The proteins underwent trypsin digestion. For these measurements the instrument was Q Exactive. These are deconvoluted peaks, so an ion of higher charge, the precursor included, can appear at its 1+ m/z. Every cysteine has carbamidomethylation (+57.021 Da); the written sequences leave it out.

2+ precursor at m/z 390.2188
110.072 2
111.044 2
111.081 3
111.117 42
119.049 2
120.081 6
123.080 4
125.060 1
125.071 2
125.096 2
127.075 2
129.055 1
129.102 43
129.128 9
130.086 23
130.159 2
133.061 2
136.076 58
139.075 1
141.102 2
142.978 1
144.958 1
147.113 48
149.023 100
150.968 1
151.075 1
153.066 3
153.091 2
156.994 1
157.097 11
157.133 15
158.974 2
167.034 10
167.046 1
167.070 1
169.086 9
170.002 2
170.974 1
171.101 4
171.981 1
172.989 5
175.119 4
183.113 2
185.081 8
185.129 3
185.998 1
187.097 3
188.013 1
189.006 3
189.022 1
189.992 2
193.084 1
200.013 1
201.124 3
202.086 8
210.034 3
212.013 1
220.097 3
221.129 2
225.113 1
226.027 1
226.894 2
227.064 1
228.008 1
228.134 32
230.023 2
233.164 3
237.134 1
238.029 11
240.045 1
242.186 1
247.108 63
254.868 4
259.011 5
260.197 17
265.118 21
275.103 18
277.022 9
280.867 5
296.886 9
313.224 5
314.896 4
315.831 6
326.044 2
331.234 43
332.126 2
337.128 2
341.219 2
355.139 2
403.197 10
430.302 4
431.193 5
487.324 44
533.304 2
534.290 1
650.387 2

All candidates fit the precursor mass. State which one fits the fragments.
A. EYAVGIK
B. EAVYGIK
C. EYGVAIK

Select C (EYGVAIK). b and y ions with a match: 4 for A, 3 for B and 6 for C.

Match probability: 0.99
Annotation: 147.113 (y(1)), 260.197 (y(2)), 331.234 (y(3)), 430.302 (y(4)), 487.324 (y(5)), 650.387 (y(6)), 129.102 (y(1)-H2O), 130.086 (y(1)-NH3), 242.186 (y(2)-H2O), 313.224 (y(3)-H2O), 275.103 (b(2)-H2O), 332.126 (b(3)-H2O), 431.193 (b(4)-H2O), 265.118 (a(2)), 228.134 (internal GVA), 341.219 (internal GVAI), 136.076 (imm Y)